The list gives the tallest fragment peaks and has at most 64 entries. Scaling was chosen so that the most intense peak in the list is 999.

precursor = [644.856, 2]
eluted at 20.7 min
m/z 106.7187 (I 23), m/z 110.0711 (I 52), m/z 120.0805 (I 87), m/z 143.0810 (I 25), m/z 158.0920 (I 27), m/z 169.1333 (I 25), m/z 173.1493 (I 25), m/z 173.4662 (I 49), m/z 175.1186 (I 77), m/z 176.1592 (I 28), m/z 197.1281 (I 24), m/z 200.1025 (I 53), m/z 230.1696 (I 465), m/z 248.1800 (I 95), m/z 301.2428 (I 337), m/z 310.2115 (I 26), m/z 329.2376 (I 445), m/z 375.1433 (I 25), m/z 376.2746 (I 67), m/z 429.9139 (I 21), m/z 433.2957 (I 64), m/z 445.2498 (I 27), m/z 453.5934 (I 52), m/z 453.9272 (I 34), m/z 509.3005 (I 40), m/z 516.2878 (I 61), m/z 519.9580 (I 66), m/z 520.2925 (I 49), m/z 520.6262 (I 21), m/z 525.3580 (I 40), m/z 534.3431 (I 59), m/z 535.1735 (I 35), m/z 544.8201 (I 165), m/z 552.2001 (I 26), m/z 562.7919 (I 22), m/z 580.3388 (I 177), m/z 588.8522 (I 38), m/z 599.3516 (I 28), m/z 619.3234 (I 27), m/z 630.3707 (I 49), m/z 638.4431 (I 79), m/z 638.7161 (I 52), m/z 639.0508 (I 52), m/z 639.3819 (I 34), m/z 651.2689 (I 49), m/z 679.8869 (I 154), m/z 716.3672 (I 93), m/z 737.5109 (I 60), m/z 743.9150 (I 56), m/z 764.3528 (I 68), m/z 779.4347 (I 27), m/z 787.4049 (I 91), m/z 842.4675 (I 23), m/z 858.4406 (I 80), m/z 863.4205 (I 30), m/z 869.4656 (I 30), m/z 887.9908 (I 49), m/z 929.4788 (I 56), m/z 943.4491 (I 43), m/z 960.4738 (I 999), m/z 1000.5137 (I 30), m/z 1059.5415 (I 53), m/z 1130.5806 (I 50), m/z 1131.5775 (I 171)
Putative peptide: [+229.1629]-VPVLVC[+57.0215]C[+57.0215]GR
Confidence in the match: 99%
Other contenders: none
Modified residues: a TMT 6/10/11-plex tag on the N-terminus, carbamidomethylation on C6 and carbamidomethylation on C7
Formula: C52[13C]4H98N15[15N]O14S2
Share of listed intensity explained: 52%
Bonds covered: 6 of 8
Measured neutral mass: 1287.697 Da
Stretches of unproven order: C6-G8
Fragment ions:
m/z 106.7187 (I 23) "unknown", m/z 110.0711 (I 52) "unknown", m/z 120.0805 (I 87) "unknown", m/z 143.0810 (I 25) "unknown", m/z 158.0920 (I 27) "y1-NH3", m/z 169.1333 (I 25) "internal PV-CO", m/z 173.1493 (I 25) "unknown", m/z 173.4662 (I 49) "unknown", m/z 175.1186 (I 77) "y1", m/z 176.1592 (I 28) "unknown", m/z 197.1281 (I 24) "internal PV", m/z 200.1025 (I 53) "unknown", m/z 230.1696 (I 465) "intact tag", m/z 248.1800 (I 95) "unknown", m/z 301.2428 (I 337) "a1", m/z 310.2115 (I 26) "internal PVL", m/z 329.2376 (I 445) "b1", m/z 375.1433 (I 25) "y3-NH3", m/z 376.2746 (I 67) "unknown", m/z 429.9139 (I 21) "unknown", m/z 433.2957 (I 64) "unknown", m/z 445.2498 (I 27) "unknown", m/z 453.5934 (I 52) "unknown", m/z 453.9272 (I 34) "unknown", m/z 509.3005 (I 40) "unknown", m/z 516.2878 (I 61) "unknown", m/z 519.9580 (I 66) "unknown", m/z 520.2925 (I 49) "unknown", m/z 520.6262 (I 21) "unknown", m/z 525.3580 (I 40) "b3", m/z 534.3431 (I 59) "unknown", m/z 535.1735 (I 35) "y4-NH3", m/z 544.8201 (I 165) "unknown", m/z 552.2001 (I 26) "y4", m/z 562.7919 (I 22) "unknown", m/z 580.3388 (I 177) "unknown", m/z 588.8522 (I 38) "unknown", m/z 599.3516 (I 28) "unknown", m/z 619.3234 (I 27) "unknown", m/z 630.3707 (I 49) "unknown", m/z 638.4431 (I 79) "b4", m/z 638.7161 (I 52) "unknown", m/z 639.0508 (I 52) "unknown", m/z 639.3819 (I 34) "unknown", m/z 651.2689 (I 49) "y5", m/z 679.8869 (I 154) "unknown", m/z 716.3672 (I 93) "unknown", m/z 737.5109 (I 60) "b5", m/z 743.9150 (I 56) "unknown", m/z 764.3528 (I 68) "y6", m/z 779.4347 (I 27) "unknown", m/z 787.4049 (I 91) "unknown", m/z 842.4675 (I 23) "unknown", m/z 858.4406 (I 80) "unknown", m/z 863.4205 (I 30) "y7", m/z 869.4656 (I 30) "unknown", m/z 887.9908 (I 49) "unknown", m/z 929.4788 (I 56) "unknown", m/z 943.4491 (I 43) "y8-NH3", m/z 960.4738 (I 999) "y8", m/z 1000.5137 (I 30) "unknown", m/z 1059.5415 (I 53) "unknown", m/z 1130.5806 (I 50) "unknown", m/z 1131.5775 (I 171) "unknown"

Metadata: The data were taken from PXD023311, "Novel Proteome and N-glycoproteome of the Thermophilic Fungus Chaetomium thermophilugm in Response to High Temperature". Sample origin: Thermochaetoides thermophila. Sample conditions: strain: CGMCC 3.17990; material: mycelium; medium: CCM medium; time: 3 days growth; temperature: 30, 50 and 55 °C mixed in one TMT set; fraction: 17. The proteins underwent trypsin digestion. MS2 spectra: HCD, acquired on Q Exactive Plus.